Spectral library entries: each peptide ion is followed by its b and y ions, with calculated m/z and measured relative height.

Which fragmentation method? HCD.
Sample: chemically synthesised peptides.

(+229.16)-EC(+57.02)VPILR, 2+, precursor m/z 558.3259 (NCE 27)
-----
175.12/100 (y1)
288.20/4 (y2)
359.21/20 (b1)
498.34/11 (y4)
519.24/8 (b2)
597.41/3 (y5)
618.31/29 (b3)
715.36/2 (b4)
757.44/8 (y6)
828.45/22 (b5)
941.53/21 (b6)
-----

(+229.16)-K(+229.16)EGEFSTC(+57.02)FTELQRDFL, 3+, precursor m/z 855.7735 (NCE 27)
-----
132.10/12 (y1)
279.17/12 (y2)
294.22/14 (b1^2)
358.74/59 (b2^2)
387.25/9 (b3^2)
451.77/77 (b4^2)
525.31/63 (b5^2)
550.30/32 (y4)
568.82/73 (b6^2)
619.35/75 (b7^2)
678.36/36 (y5)
699.36/100 (b8^2)
772.89/98 (b9^2)
791.44/61 (y6)
887.94/93 (b11^2)
902.53/11 (b4)
920.48/39 (y7)
944.48/32 (b12^2)
1008.51/20 (b13^2)
1021.53/57 (y8)
1168.60/41 (y9)
1328.63/25 (y10)
1429.68/12 (y11)
1516.71/11 (y12)
-----

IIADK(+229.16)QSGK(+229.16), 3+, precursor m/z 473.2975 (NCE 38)
-----
227.18/13 (b2)
376.28/16 (y1)
433.30/19 (y2)
503.33/32 (y5^2)
520.33/26 (y3)
560.84/21 (y6^2)
596.36/100 (y7^2)
648.39/10 (y4)
652.90/14 (y8^2)
-----

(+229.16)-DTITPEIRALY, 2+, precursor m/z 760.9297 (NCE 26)
-----
345.20/22 (b1)
446.24/13 (b2)
522.30/3 (y4)
559.33/20 (b3)
578.33/29 (b8^2)
613.85/11 (b9^2)
635.39/100 (y5)
660.38/43 (b4)
670.39/42 (b10^2)
861.48/33 (y7)
886.47/96 (b6)
962.53/29 (y8)
999.56/9 (b7)
1075.61/13 (y9)
1176.66/30 (y10)
-----

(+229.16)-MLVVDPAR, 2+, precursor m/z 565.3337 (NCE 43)
-----
175.12/42 (y1)
246.16/2 (y2)
343.21/100 (y3)
361.21/26 (b1)
474.29/28 (b2)
573.36/21 (b3)
656.37/1 (y6)
672.43/6 (b4)
769.46/1 (y7)
787.46/22 (b5)
-----

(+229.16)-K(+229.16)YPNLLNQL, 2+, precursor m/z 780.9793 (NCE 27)
-----
260.16/6 (y2)
374.20/10 (y3)
481.30/5 (b4^2)
487.29/2 (y4)
537.84/23 (b5^2)
587.43/10 (b1)
594.38/40 (b6^2)
651.40/51 (b7^2)
715.43/100 (b8^2)
750.49/15 (b2)
811.47/9 (y7)
961.59/3 (b4)
974.53/3 (y8)
1074.67/6 (b5)
1187.76/15 (b6)
1301.80/8 (b7)
-----

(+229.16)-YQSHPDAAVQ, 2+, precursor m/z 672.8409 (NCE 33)
-----
147.08/9 (y1)
246.14/5 (y2)
479.24/44 (b6^2)
514.75/58 (b7^2)
521.29/3 (b2)
550.27/100 (b8^2)
599.81/22 (b9^2)
600.30/16 (y6)
608.32/8 (b3)
745.38/33 (b4)
957.46/3 (b6)
1028.50/3 (b7)
1099.54/4 (b8)
1198.61/3 (b9)
-----

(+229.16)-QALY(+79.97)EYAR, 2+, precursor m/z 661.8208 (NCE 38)
-----
175.12/100 (y1)
246.16/22 (y2)
358.23/57 (b1)
409.22/36 (y3)
429.27/38 (b2)
542.35/42 (b3)
781.29/8 (y5)
785.38/25 (b4)
894.38/14 (y6)
914.42/53 (b5)
965.41/41 (y7)
1077.49/25 (b6)
1148.52/20 (b7)
-----

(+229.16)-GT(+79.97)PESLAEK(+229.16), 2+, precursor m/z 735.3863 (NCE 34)
-----
287.19/14 (b1)
376.28/34 (y1)
468.21/57 (b2)
505.32/15 (y2)
576.36/17 (y3)
689.44/8 (y4)
694.30/4 (b4)
776.47/14 (y5)
905.51/2 (y6)
965.45/2 (b7)
1002.57/100 (y7)
1094.50/1 (b8)
-----

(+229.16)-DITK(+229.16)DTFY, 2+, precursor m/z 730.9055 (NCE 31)
-----
182.08/1 (y1)
329.15/1 (y2)
345.20/17 (b1)
458.28/9 (b2)
458.80/8 (b4^2)
516.31/100 (b5^2)
559.33/5 (b3)
566.83/26 (b6^2)
640.37/39 (b7^2)
902.48/5 (y5)
1003.53/11 (y6)
1031.61/2 (b5)
1116.61/12 (y7)
-----

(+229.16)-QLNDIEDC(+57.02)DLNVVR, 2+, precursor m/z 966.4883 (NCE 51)
-----
175.12/82 (y1)
274.19/14 (y2)
358.23/100 (b1)
373.26/8 (y3)
471.31/22 (b2)
487.30/5 (y4)
585.36/18 (b3)
600.38/21 (y5)
700.38/90 (b4)
715.41/1 (y6)
813.47/6 (b5)
875.44/4 (y7)
942.51/3 (b6)
1057.54/3 (b7)
-----

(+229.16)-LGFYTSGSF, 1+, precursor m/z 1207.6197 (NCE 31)
-----
343.25/51 (b1)
400.28/56 (b2)
498.22/7 (y5)
547.34/100 (b3)
710.41/98 (b4)
811.46/82 (b5)
898.49/42 (b6)
955.51/39 (b7)
1042.54/41 (b8)
-----

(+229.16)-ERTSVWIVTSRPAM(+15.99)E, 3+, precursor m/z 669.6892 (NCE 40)
-----
148.06/11 (y1)
258.16/16 (b2^2)
295.10/10 (y2)
308.68/7 (b3^2)
310.15/3 (y5^2)
352.20/26 (b4^2)
359.21/7 (b1)
366.13/2 (y3)
401.73/25 (b5^2)
463.19/10 (y4)
494.77/100 (b6^2)
515.31/5 (b2)
551.32/72 (b7^2)
600.85/41 (b8^2)
651.37/19 (b9^2)
694.89/8 (b10^2)
703.39/13 (b4)
706.32/3 (y6)
772.94/3 (b11^2)
802.46/19 (b5)
807.37/15 (y7)
906.43/14 (y8)
988.54/21 (b6)
1019.52/4 (y9)
1101.63/8 (b7)
1200.69/2 (b8)
1205.60/1 (y10)
-----